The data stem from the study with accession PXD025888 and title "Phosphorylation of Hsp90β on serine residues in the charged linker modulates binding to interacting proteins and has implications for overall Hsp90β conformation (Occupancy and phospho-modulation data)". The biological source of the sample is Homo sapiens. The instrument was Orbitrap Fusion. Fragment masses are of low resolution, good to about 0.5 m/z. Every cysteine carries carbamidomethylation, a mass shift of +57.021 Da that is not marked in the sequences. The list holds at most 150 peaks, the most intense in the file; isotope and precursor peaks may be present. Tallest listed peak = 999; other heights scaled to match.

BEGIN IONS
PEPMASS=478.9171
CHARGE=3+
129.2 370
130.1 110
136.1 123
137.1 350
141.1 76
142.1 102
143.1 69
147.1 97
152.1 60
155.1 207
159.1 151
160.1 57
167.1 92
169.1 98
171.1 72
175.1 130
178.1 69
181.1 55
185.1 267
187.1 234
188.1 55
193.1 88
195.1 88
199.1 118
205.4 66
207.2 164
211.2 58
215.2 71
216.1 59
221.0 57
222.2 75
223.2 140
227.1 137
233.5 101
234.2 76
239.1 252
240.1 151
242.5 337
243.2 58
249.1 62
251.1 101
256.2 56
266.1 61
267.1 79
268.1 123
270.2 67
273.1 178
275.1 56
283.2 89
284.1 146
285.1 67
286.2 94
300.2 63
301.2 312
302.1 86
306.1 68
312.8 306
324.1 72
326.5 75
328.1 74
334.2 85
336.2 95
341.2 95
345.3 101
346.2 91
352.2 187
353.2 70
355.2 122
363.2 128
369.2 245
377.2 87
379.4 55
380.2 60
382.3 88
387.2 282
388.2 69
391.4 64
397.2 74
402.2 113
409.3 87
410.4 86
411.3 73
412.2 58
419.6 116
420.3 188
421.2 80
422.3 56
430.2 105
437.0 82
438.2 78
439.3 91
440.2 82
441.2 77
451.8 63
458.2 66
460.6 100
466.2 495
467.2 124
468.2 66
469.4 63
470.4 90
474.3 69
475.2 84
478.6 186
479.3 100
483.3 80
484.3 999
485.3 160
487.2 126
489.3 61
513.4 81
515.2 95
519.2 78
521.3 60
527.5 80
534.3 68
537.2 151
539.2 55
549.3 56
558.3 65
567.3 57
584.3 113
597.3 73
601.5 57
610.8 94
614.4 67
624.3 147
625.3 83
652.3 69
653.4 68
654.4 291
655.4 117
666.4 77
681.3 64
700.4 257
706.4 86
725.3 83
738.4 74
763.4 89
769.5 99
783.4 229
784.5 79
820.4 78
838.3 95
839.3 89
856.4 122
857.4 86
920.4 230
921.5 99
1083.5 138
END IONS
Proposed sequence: LTHYHEGLPTTR(+10)
Conf.: high
Modifications: a heavy SILAC label on R12 | Mass error: +0.3 ppm | Bonds covered: 10 of 11 | Precursor neutral mass: 1433.729 Da | Residues whose order the peaks leave open: L1-T2
Assignments: 136.1 Imm-Y, 167.1 y1-18, 185.1 y1, 187.1 a2, 215.2 b2, 242.5 y4^2, 268.1 y2-18, 286.2 y2, 334.2 b3-18, 352.2 b3, 369.2 y3-18, 387.2 y3, 388.2 y3 M+1, 466.2 y4-18, 484.3 y4, 485.3 y4 M+1, 487.2 a4, 515.2 b4, 597.3 y5, 610.8 y10^2, 624.3 a5, 652.3 b5, 654.4 y6, 655.4 y6 M+1, 783.4 y7, 784.5 y7 M+1, 820.4 b7-18, 838.3 b7, 920.4 y8, 921.5 y8 M+1, 1083.5 y9